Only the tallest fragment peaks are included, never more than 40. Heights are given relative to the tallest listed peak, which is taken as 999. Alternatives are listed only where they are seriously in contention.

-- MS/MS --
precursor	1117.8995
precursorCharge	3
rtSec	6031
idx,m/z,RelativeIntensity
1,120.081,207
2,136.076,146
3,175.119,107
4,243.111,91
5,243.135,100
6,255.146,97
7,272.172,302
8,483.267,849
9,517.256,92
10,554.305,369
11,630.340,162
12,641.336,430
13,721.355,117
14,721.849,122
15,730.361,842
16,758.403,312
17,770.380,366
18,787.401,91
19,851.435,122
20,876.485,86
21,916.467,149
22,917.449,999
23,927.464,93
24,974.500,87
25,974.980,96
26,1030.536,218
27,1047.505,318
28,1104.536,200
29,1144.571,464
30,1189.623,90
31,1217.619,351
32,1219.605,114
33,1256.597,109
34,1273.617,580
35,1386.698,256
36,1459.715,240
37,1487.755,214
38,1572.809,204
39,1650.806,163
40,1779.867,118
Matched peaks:
ion	m/z
y1	175.119
y2	272.172
y4	483.267
y5	554.305
y6	641.336
y7	770.380
y8	917.449
y9	1030.536
y10	1144.571
y11	1273.617
y12	1386.698
y13	1487.755
y14	1650.806
y15	1779.867
b4	517.256
b5	630.340
b6	758.403
b8	916.467
b9	1047.505
b10	1104.536
b11	1217.619
b14	1459.715
b14++	730.361
b15	1572.809
b16++	851.435
y2-NH3	255.146
y11-NH3	1256.597
b14-H2O++	721.355
b14-NH3++	721.849
a11	1189.623
int GNA	243.111
int IE	243.135
immonium F	120.081
immonium Y	136.076
Interpretation: RMTQLQGTMGLGNAIEYTIENIFESAPNPR 90%
Mods: none
Elemental formula: C144H231N41O47S2
Calculated mass: 3350.6387 Da
Precursor error: +11.3 ppm
Matched intensity: 94%
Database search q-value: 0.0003
From protein: Collagen alpha-3(VI) chain (Col6a3, E9PWQ3)
Protein's organism: Mus musculus
Measured neutral mass: 3350.677 Da

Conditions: The biological material was derived from Mus musculus. The sample: material: extracellular matrix deposited by neonatal dermal fibroblasts; genotype: wild type; extract: decellularized matrix, urea solubilized, deglycosylated, Lys-C/trypsin digest. The protein sample was treated with trypsin for digestion. The instrument was LTQ Orbitrap Velos.